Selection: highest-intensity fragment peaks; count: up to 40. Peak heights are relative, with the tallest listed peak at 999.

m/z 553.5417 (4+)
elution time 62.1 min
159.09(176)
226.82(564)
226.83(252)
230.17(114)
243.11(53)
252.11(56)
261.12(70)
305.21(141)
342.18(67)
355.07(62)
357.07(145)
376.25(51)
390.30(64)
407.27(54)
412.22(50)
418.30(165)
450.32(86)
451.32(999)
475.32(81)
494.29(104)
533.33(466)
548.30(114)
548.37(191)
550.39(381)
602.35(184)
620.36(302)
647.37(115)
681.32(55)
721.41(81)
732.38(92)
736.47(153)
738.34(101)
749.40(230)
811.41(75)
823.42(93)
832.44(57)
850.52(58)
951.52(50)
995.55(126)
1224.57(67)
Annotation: 451.32 [y1] | 533.33 [b2] | 550.39 [y2] | 620.36 [b3] | 749.40 [b4] | 602.35 [b3-H2O] | 159.09 [immonium W] | 418.30 [b1] | 736.47 [y3] | 305.21 [whole tag] | 494.29 [y5^2+] | 738.34 [b10^2+] | 721.41 [a4] | 1224.57 [b8] | 390.30 [a1] | 832.44 [b5-H2O] | 252.11 [int(NH)] | 681.32 [b9^2+]
Peptide matches:
* (tmtpro)-LDSETEMNHNWVK(tmtpro) (0.99)
Chemical formula: C84[13C]14H153N21[15N]4O30S
Mass error: +4.1 ppm
Cleavages seen: 9 of 12
Source protein: RNA polymerase sigma factor SigA (rpoD, Q6MR57)
Location: 343-355
Order not shown by the fragments: T5-N8

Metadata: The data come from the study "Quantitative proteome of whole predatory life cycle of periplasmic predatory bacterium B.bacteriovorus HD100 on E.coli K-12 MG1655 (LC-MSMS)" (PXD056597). The specimen is from Bdellovibrio bacteriovorus HD100. The sample: strain: HD100 and K-12 MG1655; material: cell pellet; genotype: wild type; medium: Ca/HEPES buffer. Digested with trypsin. Note that the instrument was Orbitrap Fusion Lumos.